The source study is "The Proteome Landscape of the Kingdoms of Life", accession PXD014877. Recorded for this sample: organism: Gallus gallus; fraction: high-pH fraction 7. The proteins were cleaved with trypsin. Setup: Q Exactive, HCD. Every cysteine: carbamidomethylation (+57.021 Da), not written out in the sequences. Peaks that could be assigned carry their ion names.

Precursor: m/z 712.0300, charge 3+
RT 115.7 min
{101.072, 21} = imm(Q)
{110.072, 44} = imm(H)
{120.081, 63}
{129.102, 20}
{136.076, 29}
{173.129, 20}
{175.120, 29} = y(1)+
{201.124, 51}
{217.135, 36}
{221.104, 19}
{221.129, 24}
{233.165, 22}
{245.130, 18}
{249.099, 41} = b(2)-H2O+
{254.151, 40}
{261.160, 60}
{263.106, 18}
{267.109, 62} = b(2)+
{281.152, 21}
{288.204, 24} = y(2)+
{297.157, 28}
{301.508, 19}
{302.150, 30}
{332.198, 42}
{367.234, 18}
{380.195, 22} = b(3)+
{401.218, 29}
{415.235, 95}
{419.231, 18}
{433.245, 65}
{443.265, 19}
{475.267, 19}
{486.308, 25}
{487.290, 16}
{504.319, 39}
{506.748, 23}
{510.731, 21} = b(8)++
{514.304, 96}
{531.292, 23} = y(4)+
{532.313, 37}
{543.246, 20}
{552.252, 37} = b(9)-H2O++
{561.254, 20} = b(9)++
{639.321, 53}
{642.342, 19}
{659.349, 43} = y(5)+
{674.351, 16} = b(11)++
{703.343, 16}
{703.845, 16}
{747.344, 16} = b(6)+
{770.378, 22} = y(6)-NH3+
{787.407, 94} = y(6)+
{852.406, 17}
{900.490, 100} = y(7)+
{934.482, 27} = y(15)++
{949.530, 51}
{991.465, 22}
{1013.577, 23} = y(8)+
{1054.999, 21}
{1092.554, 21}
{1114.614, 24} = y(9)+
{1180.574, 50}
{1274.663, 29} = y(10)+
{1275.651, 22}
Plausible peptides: {"EHLTEHLCTIIQQNELR": "99%"}
Mods: only the fixed ones; Mass error: +2.1 ppm; Matched intensity: 35%; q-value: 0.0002; From protein: RAB6-interacting golgin (GORAB, A0A8V0YMR8); Position in protein: 246-262